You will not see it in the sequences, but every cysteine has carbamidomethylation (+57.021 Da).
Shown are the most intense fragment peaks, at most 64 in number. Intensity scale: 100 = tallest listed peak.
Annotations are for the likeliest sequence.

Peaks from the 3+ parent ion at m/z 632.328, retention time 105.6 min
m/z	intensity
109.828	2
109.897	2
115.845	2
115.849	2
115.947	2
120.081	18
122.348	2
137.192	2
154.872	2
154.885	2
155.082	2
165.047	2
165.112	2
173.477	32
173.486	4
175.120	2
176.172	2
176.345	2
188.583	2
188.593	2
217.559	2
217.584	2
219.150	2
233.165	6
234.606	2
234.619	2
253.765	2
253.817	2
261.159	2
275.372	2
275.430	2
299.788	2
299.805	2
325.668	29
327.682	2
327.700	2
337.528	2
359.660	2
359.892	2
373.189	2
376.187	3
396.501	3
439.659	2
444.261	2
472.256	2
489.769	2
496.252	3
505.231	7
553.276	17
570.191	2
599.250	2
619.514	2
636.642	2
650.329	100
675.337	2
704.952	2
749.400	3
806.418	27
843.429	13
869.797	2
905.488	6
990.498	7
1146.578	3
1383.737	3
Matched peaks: {"650.33": "y_6", "325.67": "y_6^2", "806.42": "y_8", "120.08": "immonium F", "553.28": "y_5", "843.43": "b_8", "990.50": "b_9", "505.23": "b_4", "905.49": "y_9", "233.17": "a_2", "749.40": "y_7", "496.25": "y_4", "1146.58": "b_11", "376.19": "b_3", "175.12": "y_1", "675.34": "b_6", "261.16": "b_2", "472.26": "internal-PAFVG", "155.08": "internal-GP", "373.19": "internal-GPAF"}
Proposed peptides:
  LFDEIGPAFVGVPGGYTR | 99%
Molecular formula: C89H131N21O25
Calculated mass: 1893.9625 Da
Protein: Large ribosomal subunit protein bL17 (rplQ, Q72CF3)
Residues: 79-96
Organism: Nitratidesulfovibrio vulgaris
Residues whose order the peaks leave open: L1-F2, I5-G6, P7-A8, G15-T17

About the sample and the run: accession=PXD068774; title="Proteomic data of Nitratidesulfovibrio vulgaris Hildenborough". The origin of the sample is Nitratidesulfovibrio vulgaris str. Hildenborough. The proteins underwent trypsin digestion. Mass spectrometer: Orbitrap Fusion. Fragmentation method: HCD.